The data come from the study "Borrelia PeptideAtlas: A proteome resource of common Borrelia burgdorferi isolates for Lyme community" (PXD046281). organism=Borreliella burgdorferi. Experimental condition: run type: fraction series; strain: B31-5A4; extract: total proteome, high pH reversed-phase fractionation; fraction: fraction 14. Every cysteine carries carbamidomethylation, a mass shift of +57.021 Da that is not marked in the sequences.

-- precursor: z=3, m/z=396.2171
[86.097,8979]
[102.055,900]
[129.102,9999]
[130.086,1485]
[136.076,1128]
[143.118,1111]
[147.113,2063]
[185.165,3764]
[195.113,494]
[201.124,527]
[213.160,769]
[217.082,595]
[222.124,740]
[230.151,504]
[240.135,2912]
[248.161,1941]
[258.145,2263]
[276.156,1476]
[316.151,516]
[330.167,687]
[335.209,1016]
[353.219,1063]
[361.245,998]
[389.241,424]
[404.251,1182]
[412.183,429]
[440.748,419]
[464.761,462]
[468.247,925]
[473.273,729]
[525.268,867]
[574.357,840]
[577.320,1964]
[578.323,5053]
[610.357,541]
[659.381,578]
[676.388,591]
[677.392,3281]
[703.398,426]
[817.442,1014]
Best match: KNS[Phospho]IFIKEK
Reliability: near certain
Chemical formula: C51H88N13O17P
Error: +11.4 ppm
Matched intensity: 44%
Bonds covered: 4 of 8
Explained peaks:
* 86.10 = imm. L/I
* 102.06 = imm. E
* 129.10 = y1-H2O
* 130.09 = y1-NH3
* 147.11 = y1
* 258.15 = y2-H2O
* 276.16 = y2
* 389.24 = y6 2+
* 404.25 = y3